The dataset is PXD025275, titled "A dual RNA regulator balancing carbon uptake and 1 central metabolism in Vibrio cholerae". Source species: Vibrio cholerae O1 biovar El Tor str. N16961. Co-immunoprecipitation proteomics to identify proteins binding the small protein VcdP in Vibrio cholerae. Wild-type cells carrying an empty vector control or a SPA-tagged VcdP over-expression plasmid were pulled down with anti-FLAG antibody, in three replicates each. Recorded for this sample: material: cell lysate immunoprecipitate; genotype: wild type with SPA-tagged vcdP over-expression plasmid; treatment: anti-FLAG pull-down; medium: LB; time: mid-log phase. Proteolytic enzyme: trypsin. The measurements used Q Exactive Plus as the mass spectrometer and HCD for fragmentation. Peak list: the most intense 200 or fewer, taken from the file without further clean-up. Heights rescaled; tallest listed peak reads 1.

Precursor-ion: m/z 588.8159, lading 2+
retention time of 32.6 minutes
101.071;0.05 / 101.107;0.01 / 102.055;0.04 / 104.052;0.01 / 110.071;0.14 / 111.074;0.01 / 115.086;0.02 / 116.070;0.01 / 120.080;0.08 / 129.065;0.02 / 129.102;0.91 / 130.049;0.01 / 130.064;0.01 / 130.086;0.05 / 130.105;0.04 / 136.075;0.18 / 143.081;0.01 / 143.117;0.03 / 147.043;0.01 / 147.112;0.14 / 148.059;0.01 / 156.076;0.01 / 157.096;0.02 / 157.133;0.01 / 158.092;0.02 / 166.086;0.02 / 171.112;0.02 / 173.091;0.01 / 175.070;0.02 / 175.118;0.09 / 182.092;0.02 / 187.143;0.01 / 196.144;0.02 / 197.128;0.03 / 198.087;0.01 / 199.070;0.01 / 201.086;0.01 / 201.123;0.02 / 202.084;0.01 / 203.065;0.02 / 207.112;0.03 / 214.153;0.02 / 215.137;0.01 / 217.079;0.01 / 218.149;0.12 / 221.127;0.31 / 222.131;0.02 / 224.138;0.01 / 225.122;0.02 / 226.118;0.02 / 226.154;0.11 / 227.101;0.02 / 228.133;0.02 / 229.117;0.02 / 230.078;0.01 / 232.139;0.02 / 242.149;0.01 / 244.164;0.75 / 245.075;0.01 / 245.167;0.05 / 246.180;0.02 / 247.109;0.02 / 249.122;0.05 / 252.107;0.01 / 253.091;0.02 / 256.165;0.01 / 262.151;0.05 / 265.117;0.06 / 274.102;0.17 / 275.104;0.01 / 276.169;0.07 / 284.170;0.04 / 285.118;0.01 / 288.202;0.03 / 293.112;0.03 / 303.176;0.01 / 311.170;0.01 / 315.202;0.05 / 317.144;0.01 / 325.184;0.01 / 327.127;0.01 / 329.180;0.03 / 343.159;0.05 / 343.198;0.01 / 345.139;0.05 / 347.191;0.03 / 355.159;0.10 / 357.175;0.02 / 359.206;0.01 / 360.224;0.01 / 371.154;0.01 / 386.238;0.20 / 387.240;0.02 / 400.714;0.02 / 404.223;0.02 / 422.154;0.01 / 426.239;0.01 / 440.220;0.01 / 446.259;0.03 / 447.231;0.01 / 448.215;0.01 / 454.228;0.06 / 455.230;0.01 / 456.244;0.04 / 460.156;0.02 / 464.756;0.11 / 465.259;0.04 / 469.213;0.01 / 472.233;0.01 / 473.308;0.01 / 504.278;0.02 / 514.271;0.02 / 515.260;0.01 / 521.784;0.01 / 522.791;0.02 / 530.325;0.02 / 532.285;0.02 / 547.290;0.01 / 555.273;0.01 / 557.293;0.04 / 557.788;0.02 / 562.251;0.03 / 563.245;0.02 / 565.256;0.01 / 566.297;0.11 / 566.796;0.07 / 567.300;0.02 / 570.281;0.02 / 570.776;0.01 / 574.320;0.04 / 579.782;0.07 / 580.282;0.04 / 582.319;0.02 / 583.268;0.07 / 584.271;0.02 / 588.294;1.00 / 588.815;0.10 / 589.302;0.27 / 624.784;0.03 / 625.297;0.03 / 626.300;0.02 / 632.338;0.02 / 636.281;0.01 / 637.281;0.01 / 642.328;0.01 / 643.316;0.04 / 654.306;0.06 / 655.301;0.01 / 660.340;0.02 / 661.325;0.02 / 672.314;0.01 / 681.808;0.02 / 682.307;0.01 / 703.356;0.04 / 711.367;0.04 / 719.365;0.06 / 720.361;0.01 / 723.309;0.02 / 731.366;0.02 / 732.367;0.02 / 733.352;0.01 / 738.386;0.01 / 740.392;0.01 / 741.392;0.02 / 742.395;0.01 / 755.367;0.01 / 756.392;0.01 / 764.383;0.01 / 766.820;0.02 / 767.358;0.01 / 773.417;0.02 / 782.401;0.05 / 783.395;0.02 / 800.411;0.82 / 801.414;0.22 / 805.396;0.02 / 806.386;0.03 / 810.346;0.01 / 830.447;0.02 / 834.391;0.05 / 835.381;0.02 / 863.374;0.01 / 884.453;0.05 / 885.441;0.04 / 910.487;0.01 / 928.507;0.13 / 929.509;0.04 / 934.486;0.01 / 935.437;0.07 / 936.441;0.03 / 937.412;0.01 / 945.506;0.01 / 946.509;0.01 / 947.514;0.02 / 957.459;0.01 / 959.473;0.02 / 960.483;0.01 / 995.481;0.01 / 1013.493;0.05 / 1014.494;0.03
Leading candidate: TFKPEQVEAK
ID confidence: 99%
Competing matches: none found
Precursor mass error: -1.2 ppm
Backbone bonds with an ion: 8 of 9
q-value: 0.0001
Species: Vibrio cholerae
Peaks accounted for: y1 147.112, y2 218.149, y3 347.191, y4 446.259, y5 574.320, y6 703.356, y7 800.411, y7++ 400.714, y8 928.507, y8++ 464.756, b2 249.122, b6 731.366, b8 959.473, y1-H2O 129.102, y1-NH3 130.086, y2-NH3 201.123, y3-H2O 329.180, y5-NH3 557.293, y7-H2O 782.401, y8-H2O 910.487, y8-NH3++ 456.244, b3-H2O 359.206, b9-NH3 1013.493, a2 221.127, p++ 588.815, internal-PEQ 355.159, internal-EQV 357.175, internal-PEQV 454.228, internal-PEQVE 583.268, internal-PEQVEA 654.306, Q immonium 101.071, K immonium 101.107, E immonium 102.055, F immonium 120.080, a2 13C 222.131, internal-PEQV 13C 455.230, y8++ 13C 465.259, internal-PEQVE 13C 584.271, y7 13C 801.414, y8 13C 929.509, b8 13C 960.483, b9-NH3 13C 1014.494